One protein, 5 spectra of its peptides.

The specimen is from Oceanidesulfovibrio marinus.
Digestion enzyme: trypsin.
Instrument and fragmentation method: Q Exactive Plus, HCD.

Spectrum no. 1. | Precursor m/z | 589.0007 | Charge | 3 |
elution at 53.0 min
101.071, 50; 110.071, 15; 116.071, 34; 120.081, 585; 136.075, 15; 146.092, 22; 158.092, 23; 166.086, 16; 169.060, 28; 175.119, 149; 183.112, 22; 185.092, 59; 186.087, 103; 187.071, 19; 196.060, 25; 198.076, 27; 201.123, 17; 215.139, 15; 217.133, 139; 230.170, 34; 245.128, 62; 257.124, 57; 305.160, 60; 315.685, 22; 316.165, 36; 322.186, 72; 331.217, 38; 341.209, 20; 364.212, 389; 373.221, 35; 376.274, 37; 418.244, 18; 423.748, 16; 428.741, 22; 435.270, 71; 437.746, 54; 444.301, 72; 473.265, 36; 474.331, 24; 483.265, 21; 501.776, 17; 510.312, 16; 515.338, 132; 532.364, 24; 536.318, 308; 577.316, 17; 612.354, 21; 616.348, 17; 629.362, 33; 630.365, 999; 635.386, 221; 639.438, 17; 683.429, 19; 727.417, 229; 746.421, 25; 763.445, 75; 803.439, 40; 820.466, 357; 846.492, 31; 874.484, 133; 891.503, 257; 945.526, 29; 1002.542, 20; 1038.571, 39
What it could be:
1) (+229.16)-TLADPFAGQVTLFR (secure)
Peak annotations:
175.119	y1+
322.186	y2+
435.270	y3+
536.318	y4+
635.386	y5+
763.445	y6+
820.466	y7+
891.503	y8+
1038.571	y9+
331.217	b1+
444.301	b2+
515.338	b3+
630.365	b4+
727.417	b5+
874.484	b6+
945.526	b7+
1002.542	b8+
158.092	y1-NH3+
305.160	y2-NH3+
418.244	y3-NH3+
746.421	y6-NH3+
373.221	y6-H2O++
803.439	y7-NH3+
437.746	y8-NH3++
612.354	b4-H2O+
846.492	a6+
183.112	int. VT-H2O
186.087	int. GQ
187.071	int. AD
201.123	int. VT
215.139	int. TL
217.133	int. PF-CO
245.128	int. PF
257.124	int. AGQ
316.165	int. PFA
101.071	Q immonium
120.081	F immonium
230.170	intact tag

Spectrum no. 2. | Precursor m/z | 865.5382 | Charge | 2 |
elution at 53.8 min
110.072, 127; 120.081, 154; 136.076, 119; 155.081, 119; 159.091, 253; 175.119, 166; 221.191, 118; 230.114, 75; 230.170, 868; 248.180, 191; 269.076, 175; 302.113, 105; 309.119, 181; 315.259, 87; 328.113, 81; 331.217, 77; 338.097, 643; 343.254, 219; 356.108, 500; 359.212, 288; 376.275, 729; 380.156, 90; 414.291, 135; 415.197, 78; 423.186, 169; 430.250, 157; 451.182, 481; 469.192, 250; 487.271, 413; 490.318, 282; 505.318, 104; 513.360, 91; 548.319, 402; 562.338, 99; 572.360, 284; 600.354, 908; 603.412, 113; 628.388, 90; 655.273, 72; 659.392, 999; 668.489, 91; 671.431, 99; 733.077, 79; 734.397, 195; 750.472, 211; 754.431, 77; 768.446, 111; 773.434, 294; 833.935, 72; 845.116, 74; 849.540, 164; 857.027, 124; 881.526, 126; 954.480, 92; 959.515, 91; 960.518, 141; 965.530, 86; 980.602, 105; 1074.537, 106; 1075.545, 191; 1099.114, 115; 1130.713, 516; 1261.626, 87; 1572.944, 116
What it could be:
1) (+229.16)-EAGLPAIVFINK(+229.16) (secure)
Peak annotations:
376.275	y1+
490.318	y2+
750.472	y4+
849.540	y5+
1130.713	y8+
359.212	b1+
430.250	b2+
487.271	b3+
600.354	b4+
768.446	b6+
881.526	b7+
980.602	b8+
331.217	a1+
572.360	a4+
857.027	p-NH3++
120.081	F immonium
230.170	intact tag

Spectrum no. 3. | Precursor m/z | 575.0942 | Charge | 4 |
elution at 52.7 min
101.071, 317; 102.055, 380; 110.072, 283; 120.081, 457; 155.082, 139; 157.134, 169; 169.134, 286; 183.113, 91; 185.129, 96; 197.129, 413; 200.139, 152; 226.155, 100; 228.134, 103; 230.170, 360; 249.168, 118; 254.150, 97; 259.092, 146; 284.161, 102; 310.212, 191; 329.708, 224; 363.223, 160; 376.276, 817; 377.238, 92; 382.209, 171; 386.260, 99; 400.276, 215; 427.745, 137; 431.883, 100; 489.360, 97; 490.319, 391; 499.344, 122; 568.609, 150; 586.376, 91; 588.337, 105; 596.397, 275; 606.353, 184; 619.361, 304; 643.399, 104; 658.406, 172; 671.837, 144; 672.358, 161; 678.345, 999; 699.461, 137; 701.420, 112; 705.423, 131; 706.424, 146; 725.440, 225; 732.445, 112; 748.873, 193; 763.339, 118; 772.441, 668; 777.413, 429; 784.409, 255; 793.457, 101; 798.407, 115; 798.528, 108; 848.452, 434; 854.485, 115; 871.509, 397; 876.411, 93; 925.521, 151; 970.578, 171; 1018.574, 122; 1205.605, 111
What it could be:
1) (+229.16)-GVLSGEVVPVIAGSALENK(+229.16) (secure)
Peak annotations:
376.276	y1+
490.319	y2+
619.361	y3+
732.445	y4+
1018.574	y8+
386.260	b2+
499.344	b3+
586.376	b4+
643.399	b5+
772.441	b6+
871.509	b7+
970.578	b8+
310.212	int. PVI
102.055	E immonium
230.170	intact tag

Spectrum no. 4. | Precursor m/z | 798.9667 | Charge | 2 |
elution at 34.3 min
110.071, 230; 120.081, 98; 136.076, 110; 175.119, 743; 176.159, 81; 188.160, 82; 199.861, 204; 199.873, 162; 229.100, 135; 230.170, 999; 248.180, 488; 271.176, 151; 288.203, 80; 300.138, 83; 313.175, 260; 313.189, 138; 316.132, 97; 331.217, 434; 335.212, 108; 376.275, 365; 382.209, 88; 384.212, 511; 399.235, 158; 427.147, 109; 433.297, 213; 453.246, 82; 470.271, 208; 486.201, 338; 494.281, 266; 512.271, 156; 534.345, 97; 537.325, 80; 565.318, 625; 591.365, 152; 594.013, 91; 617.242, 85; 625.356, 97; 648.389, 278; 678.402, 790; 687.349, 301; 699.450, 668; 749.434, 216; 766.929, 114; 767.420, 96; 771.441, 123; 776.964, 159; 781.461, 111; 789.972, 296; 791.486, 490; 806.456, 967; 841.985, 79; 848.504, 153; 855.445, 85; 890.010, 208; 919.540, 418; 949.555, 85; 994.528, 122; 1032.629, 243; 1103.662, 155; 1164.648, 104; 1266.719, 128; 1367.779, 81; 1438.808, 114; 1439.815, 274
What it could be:
1) (+229.16)-TYALIGTGGTGK(+229.16) (probable)
Peak annotations:
376.275	y1+
433.297	y2+
534.345	y3+
591.365	y4+
648.389	y5+
749.434	y6+
806.456	y7+
919.540	y8+
1032.629	y9+
1103.662	y10+
1266.719	y11+
331.217	b1+
494.281	b2+
565.318	b3+
678.402	b4+
791.486	b5+
848.504	b6+
949.555	b7+
1164.648	b10+
625.356	y11-NH3++
537.325	a3+
789.972	p-H2O++
136.076	Y immonium
230.170	intact tag

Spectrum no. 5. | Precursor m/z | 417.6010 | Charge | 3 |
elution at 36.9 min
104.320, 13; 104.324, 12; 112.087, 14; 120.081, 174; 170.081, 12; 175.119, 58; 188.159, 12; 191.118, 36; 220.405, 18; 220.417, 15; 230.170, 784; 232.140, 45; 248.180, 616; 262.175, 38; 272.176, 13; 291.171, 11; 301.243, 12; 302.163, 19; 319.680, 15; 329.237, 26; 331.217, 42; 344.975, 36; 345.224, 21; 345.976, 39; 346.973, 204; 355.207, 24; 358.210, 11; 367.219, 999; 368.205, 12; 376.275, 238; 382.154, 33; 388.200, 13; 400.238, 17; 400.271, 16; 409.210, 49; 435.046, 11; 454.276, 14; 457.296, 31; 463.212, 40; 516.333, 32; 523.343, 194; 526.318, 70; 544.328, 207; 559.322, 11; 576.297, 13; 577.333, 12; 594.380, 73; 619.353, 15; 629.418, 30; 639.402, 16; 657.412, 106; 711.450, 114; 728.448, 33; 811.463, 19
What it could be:
1) (+229.16)-VAGSLAFK(+229.16) (secure)
Peak annotations:
376.275	y1+
523.343	y2+
262.175	y2++
594.380	y3+
329.237	b1+
400.271	b2+
457.296	b3+
544.328	b4+
657.412	b5+
728.448	b6+
526.318	b4-H2O+
639.402	b5-H2O+
301.243	a1+
516.333	a4+
629.418	a5+
120.081	F immonium
230.170	intact tag

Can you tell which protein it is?
Elongation factor G (fusA, A0A6P1ZPD8).

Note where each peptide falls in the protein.
TYALIGTGGTGK (10-21), EAGLPAIVFINK (123-134), GVLSGEVVPVIAGSALENK (243-261), TLADPFAGQVTLFR (306-319), VAGSLAFK (574-581).

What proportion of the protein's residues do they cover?
65 of 686 residues; coverage 9%.